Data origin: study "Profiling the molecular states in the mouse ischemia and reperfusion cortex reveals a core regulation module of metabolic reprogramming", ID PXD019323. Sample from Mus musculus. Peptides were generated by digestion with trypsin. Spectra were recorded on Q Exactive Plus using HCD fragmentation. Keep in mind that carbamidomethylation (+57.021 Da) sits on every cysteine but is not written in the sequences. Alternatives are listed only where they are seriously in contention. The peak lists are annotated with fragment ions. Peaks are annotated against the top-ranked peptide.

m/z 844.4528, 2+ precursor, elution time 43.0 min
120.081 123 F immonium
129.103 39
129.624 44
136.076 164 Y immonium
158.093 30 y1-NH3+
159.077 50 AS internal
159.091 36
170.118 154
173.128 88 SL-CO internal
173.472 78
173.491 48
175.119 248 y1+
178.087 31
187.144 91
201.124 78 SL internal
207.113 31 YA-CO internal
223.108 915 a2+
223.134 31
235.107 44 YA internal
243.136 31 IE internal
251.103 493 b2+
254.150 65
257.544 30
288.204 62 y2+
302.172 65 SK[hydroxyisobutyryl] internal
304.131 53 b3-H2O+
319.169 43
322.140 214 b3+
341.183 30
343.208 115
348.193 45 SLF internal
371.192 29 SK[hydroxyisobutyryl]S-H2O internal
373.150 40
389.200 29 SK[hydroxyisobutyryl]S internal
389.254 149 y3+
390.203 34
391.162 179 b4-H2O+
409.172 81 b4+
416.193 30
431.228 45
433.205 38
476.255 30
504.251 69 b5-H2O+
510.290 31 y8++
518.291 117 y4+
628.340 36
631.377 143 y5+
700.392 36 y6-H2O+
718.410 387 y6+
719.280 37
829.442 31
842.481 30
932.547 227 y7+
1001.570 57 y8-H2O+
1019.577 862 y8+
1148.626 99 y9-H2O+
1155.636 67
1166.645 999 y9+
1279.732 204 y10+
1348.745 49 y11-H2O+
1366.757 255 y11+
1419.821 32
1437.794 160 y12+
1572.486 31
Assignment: SYASLFSK[hydroxyisobutyryl]SIETLR
Certainty: very likely, 90%
Modified residues: hydroxyisobutyrylation on K8; Error: +4.9 ppm; Intensity explained: 84%; Backbone bonds with an ion: 12 of 13; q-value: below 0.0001; Protein: SUMO-activating enzyme subunit 2 (Uba2, Q9Z1F9); Species: Mus musculus; Residues whose order the peaks leave open: S1-Y2